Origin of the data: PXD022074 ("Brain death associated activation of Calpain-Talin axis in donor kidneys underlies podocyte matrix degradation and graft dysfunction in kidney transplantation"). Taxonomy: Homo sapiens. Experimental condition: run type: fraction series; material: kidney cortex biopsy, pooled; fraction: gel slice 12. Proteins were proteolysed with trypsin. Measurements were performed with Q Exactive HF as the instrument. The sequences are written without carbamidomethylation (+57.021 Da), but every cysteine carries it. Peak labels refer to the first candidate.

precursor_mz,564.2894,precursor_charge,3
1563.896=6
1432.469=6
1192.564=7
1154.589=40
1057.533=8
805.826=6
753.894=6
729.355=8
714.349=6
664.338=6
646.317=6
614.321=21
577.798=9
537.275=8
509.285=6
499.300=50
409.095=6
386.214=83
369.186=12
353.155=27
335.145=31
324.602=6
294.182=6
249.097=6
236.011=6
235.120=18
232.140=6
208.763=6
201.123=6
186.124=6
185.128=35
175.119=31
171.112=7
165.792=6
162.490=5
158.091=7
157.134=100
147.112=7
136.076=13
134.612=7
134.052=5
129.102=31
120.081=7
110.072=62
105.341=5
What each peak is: 175.119 [y1 +R] | 386.214 [y3 +PN] | 499.300 [y4 +L] | 614.321 [y5 +D] | 729.355 [y6 +D] | 1057.533 [y9 +TLN] | 1154.589 [y10 +P] | 577.798 [y10++] | 646.317 [y11++ +H] | 185.128 [b2 +AL] | 537.275 [b5 +SQH] | 1192.564 [b11] | 158.091 [y1-NH3] | 369.186 [y3-NH3] | 157.134 [a2] | 509.285 [a5] | 201.123 [int. LS] | 235.120 [int. HP] | 335.145 [int. SQH-H2O] | 353.155 [int. SQH] | 110.072 [Imm-H]
Ranked matches:
1) ALSQHPTLNDDLPNR | firm
Modifications: none
Monoisotopic mass: 1689.8434 Da
Matched intensity: 77%
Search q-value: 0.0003
Protein: Flavin-containing monooxygenase 5 (FMO5, P49326)
Organism: Homo sapiens
Stretches of unproven order: A1-L2, S3-Q4, T7-N9, P13-N14